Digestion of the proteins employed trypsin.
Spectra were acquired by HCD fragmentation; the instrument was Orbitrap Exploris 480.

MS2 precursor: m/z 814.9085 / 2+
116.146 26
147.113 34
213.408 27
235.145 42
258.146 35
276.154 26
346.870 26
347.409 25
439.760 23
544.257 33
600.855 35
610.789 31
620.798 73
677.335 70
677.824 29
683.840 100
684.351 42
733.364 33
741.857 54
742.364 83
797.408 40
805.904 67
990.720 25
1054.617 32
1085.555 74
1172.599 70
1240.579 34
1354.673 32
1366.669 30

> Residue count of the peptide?
Its length is 14 residues.

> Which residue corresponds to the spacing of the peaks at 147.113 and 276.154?
The gap equals 129.041 and corresponds to glutamate (E), which has a residue mass of 129.043.

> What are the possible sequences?
YVGHSPDRQEALEK (prob. 99%)

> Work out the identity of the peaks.
mz,ion
147.113,y1
276.154,y2
1085.555,y9
1172.599,y10
1366.669,y12
683.840,y12(2+)
733.364,y13(2+)
544.257,b5
1240.579,b11
620.798,b11(2+)
677.335,b12(2+)
741.857,b13(2+)
258.146,y2-H2O
235.145,a2
805.904,parent-H2O(2+)
742.364,b13(2+) M+1